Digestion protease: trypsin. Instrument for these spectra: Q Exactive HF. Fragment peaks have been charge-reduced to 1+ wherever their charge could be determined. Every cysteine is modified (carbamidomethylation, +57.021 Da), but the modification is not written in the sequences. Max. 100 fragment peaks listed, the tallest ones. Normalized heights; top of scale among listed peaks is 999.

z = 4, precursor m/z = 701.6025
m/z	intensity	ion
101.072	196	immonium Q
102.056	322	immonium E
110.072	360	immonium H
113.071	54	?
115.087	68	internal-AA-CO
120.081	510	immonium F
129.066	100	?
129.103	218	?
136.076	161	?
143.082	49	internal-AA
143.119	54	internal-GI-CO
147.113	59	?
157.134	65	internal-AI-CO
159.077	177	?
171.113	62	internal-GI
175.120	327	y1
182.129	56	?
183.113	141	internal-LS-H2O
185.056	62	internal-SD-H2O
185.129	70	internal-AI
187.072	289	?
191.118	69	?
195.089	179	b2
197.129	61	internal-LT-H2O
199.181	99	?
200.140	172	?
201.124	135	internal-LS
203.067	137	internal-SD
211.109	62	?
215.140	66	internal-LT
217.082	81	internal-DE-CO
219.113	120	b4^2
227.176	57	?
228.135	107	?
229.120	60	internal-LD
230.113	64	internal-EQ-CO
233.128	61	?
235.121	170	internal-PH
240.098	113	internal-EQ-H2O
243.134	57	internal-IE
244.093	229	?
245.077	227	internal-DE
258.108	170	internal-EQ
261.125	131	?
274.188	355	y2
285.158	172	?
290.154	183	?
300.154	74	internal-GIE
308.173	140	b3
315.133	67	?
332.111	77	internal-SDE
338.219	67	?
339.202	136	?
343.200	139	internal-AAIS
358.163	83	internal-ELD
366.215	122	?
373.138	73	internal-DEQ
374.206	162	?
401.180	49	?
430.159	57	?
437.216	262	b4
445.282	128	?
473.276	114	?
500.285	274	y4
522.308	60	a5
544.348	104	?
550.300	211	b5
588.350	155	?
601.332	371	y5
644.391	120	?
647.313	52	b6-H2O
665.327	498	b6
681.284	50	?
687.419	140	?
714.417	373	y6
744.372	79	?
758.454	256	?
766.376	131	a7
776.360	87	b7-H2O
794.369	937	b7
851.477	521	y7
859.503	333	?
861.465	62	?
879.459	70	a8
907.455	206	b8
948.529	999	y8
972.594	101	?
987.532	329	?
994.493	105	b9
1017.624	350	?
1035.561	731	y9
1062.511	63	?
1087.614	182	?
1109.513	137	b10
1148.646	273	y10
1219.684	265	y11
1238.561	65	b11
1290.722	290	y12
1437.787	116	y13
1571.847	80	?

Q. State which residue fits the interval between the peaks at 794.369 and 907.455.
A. A residue mass of 113.084, that of leucine or isoleucine (L/I), matches the observed gap of 113.086.

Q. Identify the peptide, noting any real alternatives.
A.
#1 HGIELDELSDEQFAAISPHLTPEVR - 99%

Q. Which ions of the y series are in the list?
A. y1, y2, y4, y5, y6, y7, y8, y9, y10, y11, y12 and y13.

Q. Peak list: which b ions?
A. b2, b3, b4, b5, b6, b7, b8, b9, b10 and b11.

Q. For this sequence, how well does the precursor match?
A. The error is -0.5 ppm, given a calculated m/z of 701.6029.